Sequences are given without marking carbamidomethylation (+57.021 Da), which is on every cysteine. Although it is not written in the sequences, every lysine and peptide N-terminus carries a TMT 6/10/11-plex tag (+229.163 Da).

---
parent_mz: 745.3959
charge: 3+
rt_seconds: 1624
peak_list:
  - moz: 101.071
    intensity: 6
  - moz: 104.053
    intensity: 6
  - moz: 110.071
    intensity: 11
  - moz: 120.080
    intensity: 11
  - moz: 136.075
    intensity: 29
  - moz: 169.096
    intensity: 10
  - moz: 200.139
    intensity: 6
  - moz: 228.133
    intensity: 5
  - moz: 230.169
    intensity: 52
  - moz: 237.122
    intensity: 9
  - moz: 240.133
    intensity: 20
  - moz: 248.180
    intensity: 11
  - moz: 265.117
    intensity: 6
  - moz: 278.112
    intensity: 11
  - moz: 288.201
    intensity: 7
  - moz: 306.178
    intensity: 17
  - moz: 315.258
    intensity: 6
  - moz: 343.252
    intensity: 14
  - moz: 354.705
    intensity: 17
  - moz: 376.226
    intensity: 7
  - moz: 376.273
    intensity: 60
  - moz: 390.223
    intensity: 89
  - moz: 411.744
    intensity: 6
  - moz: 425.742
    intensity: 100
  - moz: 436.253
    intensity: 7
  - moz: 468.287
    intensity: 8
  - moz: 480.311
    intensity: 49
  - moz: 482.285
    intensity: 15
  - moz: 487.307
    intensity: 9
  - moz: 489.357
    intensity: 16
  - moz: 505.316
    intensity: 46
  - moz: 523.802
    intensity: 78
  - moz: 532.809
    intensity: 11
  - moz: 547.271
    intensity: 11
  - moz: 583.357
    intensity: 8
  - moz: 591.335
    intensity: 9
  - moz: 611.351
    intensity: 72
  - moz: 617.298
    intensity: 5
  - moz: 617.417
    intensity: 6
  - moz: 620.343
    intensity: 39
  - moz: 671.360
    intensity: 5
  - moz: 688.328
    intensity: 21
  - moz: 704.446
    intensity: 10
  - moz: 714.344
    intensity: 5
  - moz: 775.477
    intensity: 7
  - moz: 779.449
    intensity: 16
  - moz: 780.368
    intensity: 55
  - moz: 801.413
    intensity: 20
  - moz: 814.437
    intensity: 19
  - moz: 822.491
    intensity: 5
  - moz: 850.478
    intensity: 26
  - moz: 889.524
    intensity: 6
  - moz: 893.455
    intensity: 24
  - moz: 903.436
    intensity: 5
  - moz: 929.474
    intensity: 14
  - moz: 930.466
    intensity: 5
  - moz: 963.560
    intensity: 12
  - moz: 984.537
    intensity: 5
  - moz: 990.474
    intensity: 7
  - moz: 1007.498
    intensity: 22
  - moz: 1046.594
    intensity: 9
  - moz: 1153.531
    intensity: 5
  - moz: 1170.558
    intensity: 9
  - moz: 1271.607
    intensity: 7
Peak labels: 104.053 = imm. M; 110.071 = imm. H; 136.075 = imm. Y; 169.096 = internal-PA; 200.139 = internal-NL-CO; 228.133 = internal-NL; 230.169 = cleaved tag; 237.122 = internal-TY-CO; 240.133 = internal-PAA; 265.117 = internal-TY; 278.112 = internal-YN; 306.178 = b3++; 315.258 = a1; 343.252 = b1; 354.705 = b4++; 376.273 = y1; 390.223 = b5++; 425.742 = b6++; 480.311 = b2; 482.285 = b7++; 487.307 = y2-H2O; 505.316 = y2; 523.802 = b8-H2O++; 532.809 = b8++; 583.357 = a3; 611.351 = b3; 620.343 = y3; 671.360 = b10++; 780.368 = y4; 850.478 = b6; 893.455 = y5; 963.560 = b7; 990.474 = y6-NH3; 1007.498 = y6; 1046.594 = b8-H2O; 1153.531 = y7-NH3; 1170.558 = y7; 1271.607 = y8
First choice: IHMPAALTYNLCDEK
Posterior probability: 0.99
Theoretical neutral mass: 2233.1641 Da
Error: +0.8 ppm
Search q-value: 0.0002
From protein: Choline dehydrogenase (CHDH, A0A8V1ADH7)
Position in protein: 210-224
Protein's organism: Gallus gallus

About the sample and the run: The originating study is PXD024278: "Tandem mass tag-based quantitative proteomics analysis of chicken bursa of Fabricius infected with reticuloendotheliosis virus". Organism(s): Gallus gallus. Conditions of this sample: strain: specific-pathogen-free chicken; material: bursa of Fabricius; fraction: 5. The protease used was trypsin. MS instrument: Q Exactive Plus | fragmentation: HCD.